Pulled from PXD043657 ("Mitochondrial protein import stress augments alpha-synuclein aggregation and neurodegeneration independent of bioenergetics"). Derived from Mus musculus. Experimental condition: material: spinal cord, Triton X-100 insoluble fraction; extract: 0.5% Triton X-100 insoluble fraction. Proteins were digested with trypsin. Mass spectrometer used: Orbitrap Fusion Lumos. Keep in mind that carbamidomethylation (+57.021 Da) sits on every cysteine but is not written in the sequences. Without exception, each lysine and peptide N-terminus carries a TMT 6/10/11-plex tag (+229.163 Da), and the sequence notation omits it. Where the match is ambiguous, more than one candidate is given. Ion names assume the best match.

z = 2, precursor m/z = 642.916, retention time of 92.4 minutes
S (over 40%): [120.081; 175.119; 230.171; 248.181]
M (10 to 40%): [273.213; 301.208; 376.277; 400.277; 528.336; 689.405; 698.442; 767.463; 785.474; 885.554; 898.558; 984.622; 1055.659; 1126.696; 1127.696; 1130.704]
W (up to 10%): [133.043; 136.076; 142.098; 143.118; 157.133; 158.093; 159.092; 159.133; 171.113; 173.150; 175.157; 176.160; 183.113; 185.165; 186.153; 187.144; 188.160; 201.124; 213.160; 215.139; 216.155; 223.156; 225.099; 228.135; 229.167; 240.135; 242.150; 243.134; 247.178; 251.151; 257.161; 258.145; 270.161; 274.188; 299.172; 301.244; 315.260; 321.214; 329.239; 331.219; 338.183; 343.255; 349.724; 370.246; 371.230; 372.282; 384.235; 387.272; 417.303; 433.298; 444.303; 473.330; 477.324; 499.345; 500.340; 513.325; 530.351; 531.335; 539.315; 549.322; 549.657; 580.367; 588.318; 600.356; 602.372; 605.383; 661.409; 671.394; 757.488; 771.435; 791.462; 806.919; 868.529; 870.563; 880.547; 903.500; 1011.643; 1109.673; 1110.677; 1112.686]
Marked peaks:
mz,ion
158.09,y1-NH3+
175.12,y1+
230.17,intact tag
240.14,int. LGS-H2O
257.16,y2-NH3+
258.15,int. LGS
273.21,a1+
274.19,y2+
299.17,int. QLG
301.21,b1+
370.25,y3-NH3+
371.23,int. LGSL
372.28,a2+
387.27,y3+
400.28,b2+
500.34,a3+
528.34,b3+
698.44,b5+
757.49,y7+
767.46,b6-H2O+
785.47,b6+
868.53,y8-NH3+
870.56,a7+
880.55,b7-H2O+
885.55,y8+
898.56,b7+
984.62,y9+
1011.64,b8+
Top candidate: AVQLGSLLVR
How sure: 99%
Close rivals: nothing close
Modified residues: only the fixed ones; Formula: C55[13C]4H106N15[15N]O15; Calculated monoisotopic mass: 1283.8128 Da; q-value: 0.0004; Precursor neutral mass: 1283.817 Da